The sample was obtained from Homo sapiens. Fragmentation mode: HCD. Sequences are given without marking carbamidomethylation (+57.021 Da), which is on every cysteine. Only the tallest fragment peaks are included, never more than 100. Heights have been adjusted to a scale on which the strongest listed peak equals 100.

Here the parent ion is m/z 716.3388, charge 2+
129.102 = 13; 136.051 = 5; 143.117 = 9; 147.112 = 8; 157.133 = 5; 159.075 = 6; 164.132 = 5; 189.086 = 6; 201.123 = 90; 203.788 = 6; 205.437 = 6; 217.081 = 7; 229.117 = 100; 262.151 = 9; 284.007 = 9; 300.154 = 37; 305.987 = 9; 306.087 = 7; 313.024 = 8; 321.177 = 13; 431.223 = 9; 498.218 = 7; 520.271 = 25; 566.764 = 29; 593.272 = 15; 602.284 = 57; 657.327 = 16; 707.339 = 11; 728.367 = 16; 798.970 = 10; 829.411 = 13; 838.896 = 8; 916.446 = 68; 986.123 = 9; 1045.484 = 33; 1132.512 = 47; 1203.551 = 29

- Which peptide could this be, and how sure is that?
  DLASESTAHAQSSK
Confidence: 99%

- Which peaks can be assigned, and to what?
  y1-H2O: 129.102
y1: 147.112
AS internal: 159.075
ST internal: 189.086
a2: 201.123
SE internal: 217.081
b2: 229.117
b3: 300.154
y3: 321.177
y4-H2O: 431.223
b5-H2O: 498.218
y5: 520.271
y11 2+: 566.764
y12-H2O 2+: 593.272
y12 2+: 602.284
y6: 657.327
parent-H2O 2+: 707.339
y7: 728.367
y8: 829.411
y9: 916.446
y10: 1045.484
y11: 1132.512
y12: 1203.551

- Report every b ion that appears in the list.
  b2 and b3.

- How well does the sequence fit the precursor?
  The error is -0.5 ppm, given a calculated m/z of 716.3392.